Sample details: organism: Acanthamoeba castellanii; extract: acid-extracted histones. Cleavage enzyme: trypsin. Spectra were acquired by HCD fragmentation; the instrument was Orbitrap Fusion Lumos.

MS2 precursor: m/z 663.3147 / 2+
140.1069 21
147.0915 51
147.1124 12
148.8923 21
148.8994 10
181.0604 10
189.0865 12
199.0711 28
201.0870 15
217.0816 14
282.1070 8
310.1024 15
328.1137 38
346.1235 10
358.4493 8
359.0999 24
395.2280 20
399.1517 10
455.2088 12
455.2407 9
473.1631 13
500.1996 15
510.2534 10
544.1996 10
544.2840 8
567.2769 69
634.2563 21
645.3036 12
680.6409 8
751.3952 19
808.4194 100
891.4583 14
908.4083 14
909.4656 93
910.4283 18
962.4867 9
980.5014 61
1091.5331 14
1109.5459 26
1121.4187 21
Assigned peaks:
147.1124	y1
395.2280	y3
510.2534	y4
567.2769	y5
751.3952	y6
808.4194	y7
909.4656	y8
455.2407	y8²⁺
980.5014	y9
1109.5459	y10
217.0816	b2
346.1235	b3
891.4583	y8-H2O
962.4867	y9-H2O
1091.5331	y10-H2O
199.0711	b2-H2O
328.1137	b3-H2O
399.1517	b4-H2O
500.1996	b5-H2O
189.0865	a2
201.0870	EA internal
Top hit: ESEATGK[+56.0262]GDTFK (confidence 90%)
PTMs: propionylation on K7; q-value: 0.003; Neutral mass: 1324.615 Da; Order not fixed by the main ion series: E1-S2, T10-F11